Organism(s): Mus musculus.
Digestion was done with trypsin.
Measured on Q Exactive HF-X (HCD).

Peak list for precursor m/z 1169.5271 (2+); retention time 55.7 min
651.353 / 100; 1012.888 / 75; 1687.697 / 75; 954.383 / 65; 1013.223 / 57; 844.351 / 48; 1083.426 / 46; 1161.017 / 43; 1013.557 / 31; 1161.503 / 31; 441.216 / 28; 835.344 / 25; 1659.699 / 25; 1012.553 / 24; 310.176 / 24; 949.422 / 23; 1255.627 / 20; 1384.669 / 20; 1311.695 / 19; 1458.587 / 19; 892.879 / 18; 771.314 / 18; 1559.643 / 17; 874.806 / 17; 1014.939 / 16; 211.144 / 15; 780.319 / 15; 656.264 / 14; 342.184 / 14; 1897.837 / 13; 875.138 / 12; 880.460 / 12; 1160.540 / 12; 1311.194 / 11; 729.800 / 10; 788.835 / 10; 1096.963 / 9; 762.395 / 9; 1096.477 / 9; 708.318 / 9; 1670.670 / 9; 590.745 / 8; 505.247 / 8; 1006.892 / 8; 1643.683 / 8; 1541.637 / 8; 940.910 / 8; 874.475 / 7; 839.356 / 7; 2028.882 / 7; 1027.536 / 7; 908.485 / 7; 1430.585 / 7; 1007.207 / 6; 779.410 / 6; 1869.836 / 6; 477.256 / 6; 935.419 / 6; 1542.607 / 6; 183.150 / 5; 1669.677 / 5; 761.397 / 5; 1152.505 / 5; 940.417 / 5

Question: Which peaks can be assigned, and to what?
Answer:
mz,ion
310.176,y2
441.216,y3
651.353,y5
779.410,y6
880.460,y7
1027.536,y8
1255.627,y10
1384.669,y11
708.318,b6
839.356,b7
954.383,b8
1083.426,b9
590.745,b10++
656.264,b11++
1458.587,b12
729.800,b12++
1559.643,b13
780.319,b13++
1687.697,b14
844.351,b14++
892.879,b15++
1897.837,b16
949.422,b16++
2028.882,b17
1014.939,b17++
1096.477,b18++
762.395,y6-NH3
1541.637,b13-H2O
1542.607,b13-NH3
771.314,b13-H2O++
1669.677,b14-H2O
1670.670,b14-NH3
835.344,b14-H2O++
940.417,b16-H2O++
940.910,b16-NH3++
1659.699,a14
1869.836,a16
1161.017,prec-NH3++
183.150,internal-PL-CO
211.144,internal-PL
342.184,internal-PLM
505.247,internal-PLMY

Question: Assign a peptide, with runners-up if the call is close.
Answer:
* RNGHNEMDEPMFTQPLMYK (99%)

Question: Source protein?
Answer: 2-oxoglutarate dehydrogenase complex component E1 (Ogdh, Q60597), residues 510 to 528.

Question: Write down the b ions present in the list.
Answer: b6, b7, b8, b9, b10, b11, b12, b13, b14, b15, b16, b17 and b18.

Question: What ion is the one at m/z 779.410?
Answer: m/z 779.410: y6, the last 6 residues (QPLMYK), charge 1+.